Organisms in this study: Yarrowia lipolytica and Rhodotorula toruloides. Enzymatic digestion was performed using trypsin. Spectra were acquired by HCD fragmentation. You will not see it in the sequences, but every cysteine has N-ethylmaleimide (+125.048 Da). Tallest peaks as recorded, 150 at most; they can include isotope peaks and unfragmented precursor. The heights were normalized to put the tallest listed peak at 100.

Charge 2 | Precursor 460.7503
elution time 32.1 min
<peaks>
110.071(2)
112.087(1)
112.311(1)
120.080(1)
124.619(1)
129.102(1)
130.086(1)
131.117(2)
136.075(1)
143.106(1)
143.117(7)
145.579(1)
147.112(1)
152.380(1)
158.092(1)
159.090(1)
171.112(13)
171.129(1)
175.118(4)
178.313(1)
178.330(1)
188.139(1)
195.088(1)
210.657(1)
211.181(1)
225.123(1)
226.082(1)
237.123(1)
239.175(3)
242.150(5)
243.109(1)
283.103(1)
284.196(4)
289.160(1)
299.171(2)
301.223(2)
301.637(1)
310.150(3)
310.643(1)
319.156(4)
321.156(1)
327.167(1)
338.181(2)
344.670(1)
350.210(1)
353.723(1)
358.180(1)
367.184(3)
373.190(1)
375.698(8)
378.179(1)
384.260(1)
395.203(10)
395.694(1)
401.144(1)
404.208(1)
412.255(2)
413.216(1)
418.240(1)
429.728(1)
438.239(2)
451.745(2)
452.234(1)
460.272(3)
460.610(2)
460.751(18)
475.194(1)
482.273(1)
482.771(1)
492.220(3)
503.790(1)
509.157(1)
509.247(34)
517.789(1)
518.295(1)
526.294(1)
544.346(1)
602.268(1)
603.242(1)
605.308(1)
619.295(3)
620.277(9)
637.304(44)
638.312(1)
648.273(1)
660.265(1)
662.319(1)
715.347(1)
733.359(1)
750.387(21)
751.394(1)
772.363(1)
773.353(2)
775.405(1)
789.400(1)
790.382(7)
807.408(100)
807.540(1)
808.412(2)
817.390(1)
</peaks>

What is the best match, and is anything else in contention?
1) IGLQNGYR, probability 99%

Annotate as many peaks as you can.
ion	m/z
imm. R-NH3	112.087
imm. Y	136.075
a2	143.117
y1-NH3	158.092
b2	171.112
y1	175.118
internal-LQ	242.150
internal-QN	243.109
b3	284.196
internal-GLQ	299.171
y5-NH3^2	310.643
y5^2	319.156
y2-NH3	321.156
y2	338.181
y6-NH3^2	367.184
y6^2	375.698
y3-NH3	378.179
a4	384.260
y3	395.203
y7-NH3^2	395.694
y7^2	404.208
b4	412.255
internal-GLQN	413.216
precursor-H2O^2	451.745
precursor-NH3^2	452.234
precursor^2	460.751
y4-NH3	492.220
y4	509.247
b5	526.294
y5-NH3	620.277
y5	637.304
y5 13C	638.312
y6-NH3	733.359
y6	750.387
y6 13C	751.394
y7-NH3	790.382
y7	807.408
y7 13C	808.412

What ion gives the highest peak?
Peak at m/z 807.408, assigned y7: the last 7 residues (GLQNGYR), charge 1+.